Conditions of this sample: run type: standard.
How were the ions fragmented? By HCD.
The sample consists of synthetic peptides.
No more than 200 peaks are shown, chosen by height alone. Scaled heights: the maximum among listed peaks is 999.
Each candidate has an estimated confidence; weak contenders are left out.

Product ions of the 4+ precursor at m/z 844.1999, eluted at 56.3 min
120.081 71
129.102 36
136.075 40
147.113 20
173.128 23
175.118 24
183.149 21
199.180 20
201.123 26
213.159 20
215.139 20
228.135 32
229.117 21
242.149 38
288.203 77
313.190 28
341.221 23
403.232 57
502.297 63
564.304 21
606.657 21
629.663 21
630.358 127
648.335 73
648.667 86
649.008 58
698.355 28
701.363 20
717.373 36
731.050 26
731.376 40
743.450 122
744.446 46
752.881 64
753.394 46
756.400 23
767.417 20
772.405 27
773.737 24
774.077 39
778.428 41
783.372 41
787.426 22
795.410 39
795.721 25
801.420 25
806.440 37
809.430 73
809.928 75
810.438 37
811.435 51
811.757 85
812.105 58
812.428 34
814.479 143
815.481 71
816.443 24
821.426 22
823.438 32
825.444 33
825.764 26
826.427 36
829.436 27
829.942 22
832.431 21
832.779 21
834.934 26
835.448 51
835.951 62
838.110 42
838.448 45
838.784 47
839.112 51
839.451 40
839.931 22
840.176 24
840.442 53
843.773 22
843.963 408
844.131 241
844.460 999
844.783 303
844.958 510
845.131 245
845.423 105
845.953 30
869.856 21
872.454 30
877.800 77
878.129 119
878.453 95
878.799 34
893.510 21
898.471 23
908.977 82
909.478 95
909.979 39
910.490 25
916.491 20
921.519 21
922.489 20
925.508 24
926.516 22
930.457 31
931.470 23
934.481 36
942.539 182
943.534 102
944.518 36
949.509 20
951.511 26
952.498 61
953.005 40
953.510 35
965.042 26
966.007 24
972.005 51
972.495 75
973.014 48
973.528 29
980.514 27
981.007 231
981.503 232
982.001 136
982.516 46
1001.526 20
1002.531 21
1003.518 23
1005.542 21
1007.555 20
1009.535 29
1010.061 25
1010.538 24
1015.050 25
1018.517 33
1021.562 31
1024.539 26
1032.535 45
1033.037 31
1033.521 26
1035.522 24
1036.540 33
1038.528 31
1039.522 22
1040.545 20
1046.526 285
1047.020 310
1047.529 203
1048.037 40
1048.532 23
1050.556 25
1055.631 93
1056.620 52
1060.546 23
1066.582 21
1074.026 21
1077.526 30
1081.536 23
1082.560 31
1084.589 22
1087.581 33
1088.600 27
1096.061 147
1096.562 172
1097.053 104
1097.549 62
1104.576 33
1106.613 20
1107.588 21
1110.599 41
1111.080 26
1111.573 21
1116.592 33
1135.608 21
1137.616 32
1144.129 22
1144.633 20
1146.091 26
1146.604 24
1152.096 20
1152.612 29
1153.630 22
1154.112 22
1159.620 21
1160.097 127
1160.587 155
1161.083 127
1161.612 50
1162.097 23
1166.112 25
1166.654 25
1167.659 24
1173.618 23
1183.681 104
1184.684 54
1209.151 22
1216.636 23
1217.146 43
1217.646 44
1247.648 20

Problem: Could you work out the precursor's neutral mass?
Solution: Result 3372.770 Da; calc: (m/z − 1.00728) × 4.

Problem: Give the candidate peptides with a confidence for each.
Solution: RLQDLEQGLGHWALAQSGMVQLQALQVDLR (0.98)

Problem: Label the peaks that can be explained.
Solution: 1047.020 b19 2+ M+1 | 1046.526 b19 2+ | 981.503 b18 2+ M+1 | 981.007 b18 2+ | 1047.529 b19 2+ M+2 | 942.539 y8 | 1096.562 b20 2+ M+1 | 1096.061 b20 2+ | 814.479 y7 | 982.001 b18 2+ M+2 | 630.358 y5 | 1160.097 b21 2+ | 743.450 y6 | 878.129 b24 3+ M+1 | 1183.681 y10 | 909.478 b16 2+ M+1 | 1055.631 y9 | 908.977 b16 2+ | 288.203 y2 | 877.800 b24 3+ | 809.928 b14 2+ M+1 | 972.495 b18-NH3 2+ | 809.430 b14 2+ | 815.481 y7 M+1 | 752.881 b13 2+ | 502.297 y4 | 835.951 b15-H2O 2+ | 952.498 b17 2+ | 812.105 y22 3+ | 403.232 y3 | 1184.684 y10 M+1 | 811.435 b22 3+ | 972.005 b18-H2O 2+ | 1217.646 b22 2+ M+2 | 1217.146 b22 2+ M+1 | 1110.599 b10 | 953.005 b17 2+ M+1 | 1048.037 b19 2+ M+3 | 774.077 b21 3+ M+1 | 909.979 b16 2+ M+2 | 242.149 internal LQ | 717.373 b12 2+ | 953.510 b17 2+ M+2 | 1036.540 b9-NH3 | 228.135 internal VQ | 1152.612 y21-NH3 2+ | 313.190 internal LAQ | 834.934 y15-NH3 2+ | 731.050 b20 3+ | 201.123 internal DL-CO | 1166.654 y10-NH3 | 925.508 y8-NH3 | 840.176 prec-NH3 4+ M+1 | 175.118 y1 | 1035.522 y28 3+ | 773.737 b21 3+ | 1167.659 y10-NH3 M+1 | 1216.636 b22 2+ | 341.221 internal VQL | 926.516 y8-NH3 M+1 | 1209.151 y22-NH3 2+ | 839.931 prec-NH3 4+ | 229.117 internal DL | 1152.096 y21-H2O 2+ | 922.489 b8-H2O | 1247.648 b11